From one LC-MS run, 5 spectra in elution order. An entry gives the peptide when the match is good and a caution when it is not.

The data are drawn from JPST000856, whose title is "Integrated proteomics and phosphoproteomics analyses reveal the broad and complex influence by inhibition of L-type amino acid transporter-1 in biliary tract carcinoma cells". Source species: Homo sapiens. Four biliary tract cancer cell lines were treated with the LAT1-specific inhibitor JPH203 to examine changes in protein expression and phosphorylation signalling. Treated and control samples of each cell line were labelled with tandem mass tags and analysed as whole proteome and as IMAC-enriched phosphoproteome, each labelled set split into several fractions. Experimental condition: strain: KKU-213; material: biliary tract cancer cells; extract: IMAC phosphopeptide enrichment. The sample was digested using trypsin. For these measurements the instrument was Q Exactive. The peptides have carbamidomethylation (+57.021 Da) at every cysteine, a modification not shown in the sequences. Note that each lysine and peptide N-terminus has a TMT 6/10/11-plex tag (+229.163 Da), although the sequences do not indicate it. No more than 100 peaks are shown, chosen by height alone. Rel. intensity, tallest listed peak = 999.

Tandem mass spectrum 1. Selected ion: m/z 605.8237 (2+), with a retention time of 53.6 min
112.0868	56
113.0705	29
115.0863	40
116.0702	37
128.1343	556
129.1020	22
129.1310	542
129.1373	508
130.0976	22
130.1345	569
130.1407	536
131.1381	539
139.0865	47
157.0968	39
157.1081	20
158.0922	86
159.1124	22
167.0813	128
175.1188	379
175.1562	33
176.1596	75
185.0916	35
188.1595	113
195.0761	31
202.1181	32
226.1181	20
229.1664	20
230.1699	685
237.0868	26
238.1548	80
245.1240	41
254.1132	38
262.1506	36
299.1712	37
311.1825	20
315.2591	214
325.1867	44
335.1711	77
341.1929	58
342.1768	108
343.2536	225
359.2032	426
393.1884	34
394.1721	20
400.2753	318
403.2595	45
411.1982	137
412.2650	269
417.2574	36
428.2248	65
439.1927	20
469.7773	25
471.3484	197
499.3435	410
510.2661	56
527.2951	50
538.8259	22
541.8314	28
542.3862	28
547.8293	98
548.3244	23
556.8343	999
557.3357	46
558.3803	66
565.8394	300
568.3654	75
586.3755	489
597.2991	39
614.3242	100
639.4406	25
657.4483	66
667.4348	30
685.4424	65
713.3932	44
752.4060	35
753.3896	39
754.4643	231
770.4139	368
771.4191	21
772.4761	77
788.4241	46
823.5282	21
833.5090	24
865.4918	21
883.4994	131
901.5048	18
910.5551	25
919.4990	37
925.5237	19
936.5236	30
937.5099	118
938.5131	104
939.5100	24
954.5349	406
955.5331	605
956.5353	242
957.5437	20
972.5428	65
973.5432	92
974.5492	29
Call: LGVSVS(ph)PSR
Estimated confidence: 0.99
PTMs: phosphorylation on S6
Formula: C46[13C]4H89N13[15N]O18P
Share of listed intensity explained: 69%
Fragment ions: 175.12 = y1; 262.15 = y2; 359.20 = y3; 343.25 = b1; 400.28 = b2; 499.34 = b3; 586.38 = b4; 685.44 = b5; 157.11 = y1-H2O; 158.09 = y1-NH3; 245.12 = y2-NH3; 341.19 = y3-H2O; 342.18 = y3-NH3; 428.22 = y4-H3PO4; 527.30 = y5-H3PO4; 614.32 = y6-H3PO4; 713.39 = y7-H3PO4; 770.41 = y8-H3PO4; 568.37 = b4-H2O; 667.43 = b5-H2O; 754.46 = b6-H3PO4; 315.26 = a1; 471.35 = a3; 558.38 = a4; 657.45 = a5; 556.83 = parent-H3PO4(2+); 129.10 = int(GV-CO); 157.10 = int(GV); 167.08 = int(PS-H2O); 185.09 = int(PS); 112.09 = Imm-R-NH3; 230.17 = cleaved tag; 128.13 = reporter; 129.13 = reporter; 129.14 = reporter; 130.13 = reporter; 130.14 = reporter; 131.14 = reporter; 557.34 = parent-H3PO4(2+) M+1; 771.42 = y8-H3PO4 M+1

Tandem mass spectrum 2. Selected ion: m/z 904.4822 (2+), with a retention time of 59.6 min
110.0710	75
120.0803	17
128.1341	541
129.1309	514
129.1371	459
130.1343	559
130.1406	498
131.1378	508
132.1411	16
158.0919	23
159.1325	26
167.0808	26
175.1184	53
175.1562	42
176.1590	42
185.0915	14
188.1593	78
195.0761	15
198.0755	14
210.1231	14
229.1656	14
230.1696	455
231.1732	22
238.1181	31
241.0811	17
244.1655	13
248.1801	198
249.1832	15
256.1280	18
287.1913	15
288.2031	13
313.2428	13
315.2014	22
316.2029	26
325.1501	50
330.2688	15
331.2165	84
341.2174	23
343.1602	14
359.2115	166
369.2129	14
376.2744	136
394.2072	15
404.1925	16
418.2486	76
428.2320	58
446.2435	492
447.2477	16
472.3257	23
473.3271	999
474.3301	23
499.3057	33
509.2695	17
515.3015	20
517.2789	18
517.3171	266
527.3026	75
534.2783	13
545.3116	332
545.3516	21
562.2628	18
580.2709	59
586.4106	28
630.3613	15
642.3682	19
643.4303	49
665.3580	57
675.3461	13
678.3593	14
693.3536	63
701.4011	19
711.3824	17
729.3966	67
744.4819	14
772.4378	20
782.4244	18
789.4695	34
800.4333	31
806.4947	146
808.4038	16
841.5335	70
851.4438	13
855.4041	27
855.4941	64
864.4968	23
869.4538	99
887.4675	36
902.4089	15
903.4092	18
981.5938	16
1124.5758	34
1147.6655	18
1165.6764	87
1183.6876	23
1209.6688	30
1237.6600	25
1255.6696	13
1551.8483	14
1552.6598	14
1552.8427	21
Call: ESVPSAS(ph)PTGIPK
Estimated confidence: 0.99
PTMs: phosphorylation on S7
Formula: C71[13C]8H133N16[15N]2O27P
Share of listed intensity explained: 80%
Fragment ions: 376.27 = y1; 473.33 = y2; 586.41 = y3; 643.43 = y4; 744.48 = y5; 841.53 = y6; 359.21 = b1; 446.24 = b2; 545.31 = b3; 642.37 = b4; 729.40 = b5; 800.43 = b6; 981.59 = y8-H3PO4; 1165.68 = y10-H3PO4; 428.23 = b2-H2O; 527.30 = b3-H2O; 711.38 = b5-H2O; 782.42 = b6-H2O; 869.45 = b7-H3PO4; 1124.58 = b10-H3PO4; 1237.66 = b11-H3PO4; 331.22 = a1; 418.25 = a2; 517.32 = a3; 701.40 = a5; 772.44 = a6; 855.49 = parent-H3PO4(2+); 167.08 = int(PS-H2O); 185.09 = int(PS); 238.12 = int(PSA-H2O); 256.13 = int(PSA); 369.21 = int(PTGI); 230.17 = cleaved tag; 128.13 = reporter; 129.13 = reporter; 129.14 = reporter; 130.13 = reporter; 130.14 = reporter; 131.14 = reporter; 132.14 = reporter M+1; 231.17 = cleaved tag M+1; 447.25 = b2 M+1; 474.33 = y2 M+1

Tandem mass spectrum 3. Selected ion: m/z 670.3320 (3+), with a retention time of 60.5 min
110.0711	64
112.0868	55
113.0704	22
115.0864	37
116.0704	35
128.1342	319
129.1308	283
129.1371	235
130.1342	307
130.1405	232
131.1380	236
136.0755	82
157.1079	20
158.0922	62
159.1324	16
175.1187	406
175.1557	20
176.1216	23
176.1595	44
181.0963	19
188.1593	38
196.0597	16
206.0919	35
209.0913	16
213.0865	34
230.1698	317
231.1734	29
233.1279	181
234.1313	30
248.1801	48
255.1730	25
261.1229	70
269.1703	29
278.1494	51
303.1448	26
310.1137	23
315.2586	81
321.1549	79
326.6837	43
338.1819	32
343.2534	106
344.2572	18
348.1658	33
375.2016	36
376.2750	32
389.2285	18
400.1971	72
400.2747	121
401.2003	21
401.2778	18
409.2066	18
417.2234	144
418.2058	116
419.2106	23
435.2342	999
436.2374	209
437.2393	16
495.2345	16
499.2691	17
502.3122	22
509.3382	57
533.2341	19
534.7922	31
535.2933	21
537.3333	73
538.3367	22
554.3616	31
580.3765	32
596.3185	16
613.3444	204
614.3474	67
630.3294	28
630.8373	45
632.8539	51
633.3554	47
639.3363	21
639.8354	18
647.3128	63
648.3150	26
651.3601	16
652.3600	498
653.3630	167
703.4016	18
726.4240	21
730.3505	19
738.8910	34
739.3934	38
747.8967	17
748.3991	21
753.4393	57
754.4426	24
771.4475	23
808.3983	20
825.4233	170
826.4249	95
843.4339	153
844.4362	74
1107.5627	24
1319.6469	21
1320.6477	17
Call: LGHDPYRLT(ph)PDPYR
Estimated confidence: 0.99
PTMs: phosphorylation on T9
Formula: C85[13C]4H135N23[15N]O27P
Share of listed intensity explained: 79%
Fragment ions: 175.12 = y1; 338.18 = y2; 435.23 = y3; 647.31 = y5; 343.25 = b1; 400.27 = b2; 537.33 = b3; 269.17 = b3(2+); 652.36 = b4; 326.68 = b4(2+); 534.79 = b7(2+); 157.11 = y1-H2O; 158.09 = y1-NH3; 321.15 = y2-NH3; 417.22 = y3-H2O; 418.21 = y3-NH3; 533.23 = y4-NH3; 730.35 = y6-H3PO4; 843.43 = y7-H3PO4; 630.33 = y10-H3PO4(2+); 632.85 = b9-H3PO4(2+); 738.89 = b11-H3PO4(2+); 315.26 = a1; 509.34 = a3; 213.09 = int(DP); 233.13 = int(PY-CO); 261.12 = int(PY); 310.11 = int(GHD); 110.07 = Imm-H; 112.09 = Imm-R-NH3; 136.08 = Imm-Y; 230.17 = cleaved tag; 128.13 = reporter; 129.13 = reporter; 129.14 = reporter; 130.13 = reporter; 130.14 = reporter; 131.14 = reporter; 176.12 = y1 M+1; 231.17 = cleaved tag M+1; 234.13 = int(PY-CO) M+1; 344.26 = b1 M+1; 401.28 = b2 M+1; 419.21 = y3-NH3 M+1; 436.24 = y3 M+1; 437.24 = y3 M+2; 535.29 = b7(2+) M+1; 538.34 = b3 M+1; 633.36 = b9-H3PO4(2+) M+1; 648.32 = y5 M+1; 653.36 = b4 M+1; 739.39 = b11-H3PO4(2+) M+1; 844.44 = y7-H3PO4 M+1

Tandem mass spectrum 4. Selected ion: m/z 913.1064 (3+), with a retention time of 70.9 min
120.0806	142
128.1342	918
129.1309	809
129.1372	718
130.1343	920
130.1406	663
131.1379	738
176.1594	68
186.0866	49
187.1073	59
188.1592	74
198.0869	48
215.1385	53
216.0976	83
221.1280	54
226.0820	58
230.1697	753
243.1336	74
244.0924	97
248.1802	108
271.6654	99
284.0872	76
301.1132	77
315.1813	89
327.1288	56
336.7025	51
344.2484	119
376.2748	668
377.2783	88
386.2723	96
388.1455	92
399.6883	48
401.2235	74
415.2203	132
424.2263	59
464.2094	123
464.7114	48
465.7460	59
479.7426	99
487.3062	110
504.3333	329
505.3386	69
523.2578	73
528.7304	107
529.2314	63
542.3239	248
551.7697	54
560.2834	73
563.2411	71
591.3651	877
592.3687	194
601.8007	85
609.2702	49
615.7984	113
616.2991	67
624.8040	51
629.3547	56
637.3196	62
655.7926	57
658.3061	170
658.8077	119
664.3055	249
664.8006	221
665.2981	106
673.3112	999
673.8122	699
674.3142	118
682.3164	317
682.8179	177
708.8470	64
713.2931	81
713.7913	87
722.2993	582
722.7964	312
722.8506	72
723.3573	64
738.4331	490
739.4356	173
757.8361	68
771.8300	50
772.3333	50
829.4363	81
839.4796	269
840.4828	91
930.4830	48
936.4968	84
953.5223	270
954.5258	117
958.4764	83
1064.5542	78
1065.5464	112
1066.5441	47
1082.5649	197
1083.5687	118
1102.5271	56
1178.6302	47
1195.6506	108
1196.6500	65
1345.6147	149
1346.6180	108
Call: RSS(ph)SAEESGQDVLENTFSQK
Estimated confidence: 0.75
Other candidates: RS(ph)SSAEESGQDVLENTFSQK (0.15); RSSS(ph)AEESGQDVLENTFSQK (0.05)
The peaks do not settle the modification site.
Fragment ions (first sequence): 376.27 = y1; 504.33 = y2; 591.37 = y3; 738.43 = y4; 839.48 = y5; 953.52 = y6; 1082.56 = y7; 1195.65 = y8; 386.27 = b1; 399.69 = b5(2+); 464.21 = b6(2+); 528.73 = b7(2+); 722.30 = b11(2+); 771.83 = b12(2+); 487.31 = y2-NH3; 936.50 = y6-NH3; 1064.55 = y7-H2O; 1065.55 = y7-NH3; 1178.63 = y8-NH3; 542.32 = b3-H3PO4; 271.67 = b3-H3PO4(2+); 629.35 = b4-H3PO4; 315.18 = b4-H3PO4(2+); 829.44 = b6-H3PO4; 415.22 = b6-H3PO4(2+); 958.48 = b7-H3PO4; 479.74 = b7-H3PO4(2+); 523.26 = b8-H3PO4(2+); 563.24 = b8-H2O(2+); 1102.53 = b9-H3PO4; 551.77 = b9-H3PO4(2+); 615.80 = b10-H3PO4(2+); 1345.61 = b11-H3PO4; 673.31 = b11-H3PO4(2+); 713.29 = b11-H2O(2+); 713.79 = b11-NH3(2+); 722.85 = b12-H3PO4(2+); 186.09 = int(GQ); 198.09 = int(NT-H2O); 215.14 = int(LE-CO); 216.10 = int(NT); 243.13 = int(LE); 244.09 = int(QD); 301.11 = int(GQD); 388.15 = int(SGQD); 120.08 = Imm-F; 230.17 = cleaved tag; 128.13 = reporter; 129.13 = reporter; 129.14 = reporter; 130.13 = reporter; 130.14 = reporter; 131.14 = reporter; 377.28 = y1 M+1; 464.71 = b6(2+) M+1; 505.34 = y2 M+1; 529.23 = b7(2+) M+1; 592.37 = y3 M+1; 616.30 = b10-H3PO4(2+) M+1; 673.81 = b11-H3PO4(2+) M+1; 674.31 = b11-H3PO4(2+) M+2; 722.80 = b11(2+) M+1; 723.36 = b12-H3PO4(2+) M+1; 739.44 = y4 M+1; 772.33 = b12(2+) M+1; 840.48 = y5 M+1; 954.53 = y6 M+1; 1066.54 = y7-NH3 M+1; 1083.57 = y7 M+1; 1196.65 = y8 M+1; 1346.62 = b11-H3PO4 M+1

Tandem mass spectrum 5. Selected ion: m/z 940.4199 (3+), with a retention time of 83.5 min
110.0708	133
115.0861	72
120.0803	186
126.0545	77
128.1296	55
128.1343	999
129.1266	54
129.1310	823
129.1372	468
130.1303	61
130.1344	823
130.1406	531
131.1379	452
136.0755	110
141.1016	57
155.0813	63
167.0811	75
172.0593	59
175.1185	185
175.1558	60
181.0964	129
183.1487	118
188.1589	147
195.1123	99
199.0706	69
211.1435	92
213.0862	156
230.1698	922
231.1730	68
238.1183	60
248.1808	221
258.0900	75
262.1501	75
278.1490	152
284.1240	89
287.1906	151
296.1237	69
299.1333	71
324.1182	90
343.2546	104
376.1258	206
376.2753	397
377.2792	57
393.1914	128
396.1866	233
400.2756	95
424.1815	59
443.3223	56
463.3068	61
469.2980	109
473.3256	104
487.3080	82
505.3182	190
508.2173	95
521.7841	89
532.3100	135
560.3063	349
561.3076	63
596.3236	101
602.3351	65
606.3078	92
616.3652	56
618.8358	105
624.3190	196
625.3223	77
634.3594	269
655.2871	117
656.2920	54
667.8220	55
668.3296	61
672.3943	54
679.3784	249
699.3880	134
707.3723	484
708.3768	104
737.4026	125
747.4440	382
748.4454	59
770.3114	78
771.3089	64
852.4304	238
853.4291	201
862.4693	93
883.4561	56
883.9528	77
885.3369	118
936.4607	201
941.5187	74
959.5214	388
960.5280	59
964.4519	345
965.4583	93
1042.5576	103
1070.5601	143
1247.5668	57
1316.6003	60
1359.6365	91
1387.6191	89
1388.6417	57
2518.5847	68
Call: GLCFPCPGES(ph)APPT(ph)PDLEEK
Estimated confidence: 0.99
PTMs: phosphorylation on S10 and phosphorylation on T14
Formula: C111[13C]8H187N25[15N]2O43P2S2
Share of listed intensity explained: 65%
Fragment ions: 376.28 = y1; 505.32 = y2; 634.36 = y3; 747.44 = y4; 862.47 = y5; 959.52 = y6; 667.82 = y9(2+); 287.19 = b1; 400.28 = b2; 560.31 = b3; 707.37 = b4; 964.45 = b6; 1247.57 = b9; 487.31 = y2-H2O; 1042.56 = y7-H3PO4; 521.78 = y7-H3PO4(2+); 618.84 = y9-H3PO4(2+); 1388.64 = y10-NH3; 1316.60 = b10-H3PO4; 1387.62 = b11-H3PO4; 532.31 = a3; 679.38 = a4; 936.46 = a6; 284.12 = int(PGE); 376.13 = int(PPT(ph)); 120.08 = Imm-F; 230.17 = cleaved tag; 128.13 = reporter; 128.13 = reporter; 129.13 = reporter; 129.13 = reporter; 129.14 = reporter; 130.13 = reporter; 130.13 = reporter; 130.14 = reporter; 131.14 = reporter; 231.17 = cleaved tag M+1; 377.28 = y1 M+1; 561.31 = b3 M+1; 668.33 = y9(2+) M+1; 708.38 = b4 M+1; 748.45 = y4 M+1; 960.53 = y6 M+1; 965.46 = b6 M+1